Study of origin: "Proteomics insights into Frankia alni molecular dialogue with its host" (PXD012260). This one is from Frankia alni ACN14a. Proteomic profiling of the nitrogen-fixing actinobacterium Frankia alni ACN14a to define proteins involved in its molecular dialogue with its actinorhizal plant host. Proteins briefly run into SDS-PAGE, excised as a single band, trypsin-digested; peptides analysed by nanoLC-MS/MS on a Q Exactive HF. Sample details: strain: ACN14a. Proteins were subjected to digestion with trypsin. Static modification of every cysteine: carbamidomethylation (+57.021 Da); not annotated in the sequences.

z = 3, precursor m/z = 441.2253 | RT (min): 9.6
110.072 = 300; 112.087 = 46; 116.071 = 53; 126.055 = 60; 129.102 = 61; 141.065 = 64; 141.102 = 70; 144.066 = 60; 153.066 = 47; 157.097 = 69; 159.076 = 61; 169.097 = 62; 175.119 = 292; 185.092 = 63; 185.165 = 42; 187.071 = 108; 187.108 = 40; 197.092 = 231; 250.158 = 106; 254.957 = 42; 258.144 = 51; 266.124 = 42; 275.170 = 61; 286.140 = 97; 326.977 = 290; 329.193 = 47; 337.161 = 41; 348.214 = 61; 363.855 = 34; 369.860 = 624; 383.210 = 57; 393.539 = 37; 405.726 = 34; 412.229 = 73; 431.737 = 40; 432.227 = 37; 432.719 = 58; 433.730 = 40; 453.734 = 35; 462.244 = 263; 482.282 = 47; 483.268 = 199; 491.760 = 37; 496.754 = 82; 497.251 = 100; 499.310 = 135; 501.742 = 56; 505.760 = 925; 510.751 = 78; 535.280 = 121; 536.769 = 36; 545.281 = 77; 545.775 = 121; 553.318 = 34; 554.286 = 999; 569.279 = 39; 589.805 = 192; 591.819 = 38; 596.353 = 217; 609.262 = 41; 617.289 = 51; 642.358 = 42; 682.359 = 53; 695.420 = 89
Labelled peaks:
imm. H	110.07
imm. R-17	112.09
a1	116.07
internal-GT-18	141.07
internal-AP-28	141.10
b1	144.07
internal-PS-28	157.10
internal-GT	159.08
internal-AP	169.10
y1	175.12
internal-PS	185.09
a2	187.11
b2-18	197.09
y4^2+	250.16
y10^3+	369.86
y6^2+	383.21
y11^3+	393.54
y7^2+	433.73
y8-17^2+	453.73
y8^2+	462.24
y4-17	482.28
y9-18^2+	496.75
y9-17^2+	497.25
y4	499.31
y9^2+	505.76
y10-18^2+	545.28
y10-17^2+	545.78
y10^2+	554.29
y11^2+	589.81
internal-PSGTHE	609.26
Best candidate: (+42.01)-TAPSGTHEPARR
Estimated probability: 0.99
Mods: acetylation on the N-terminus | Chemical formula: C54H88N20O19 | Precursor mass error: +0.5 ppm | Explained intensity: 69% | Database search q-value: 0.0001 | Protein: Short chain dehydrogenase/reductase (FRAAL4034, Q0RIJ2) | Neutral mass: 1320.654 Da | Order not shown by the fragments: H7-E8, P9-R11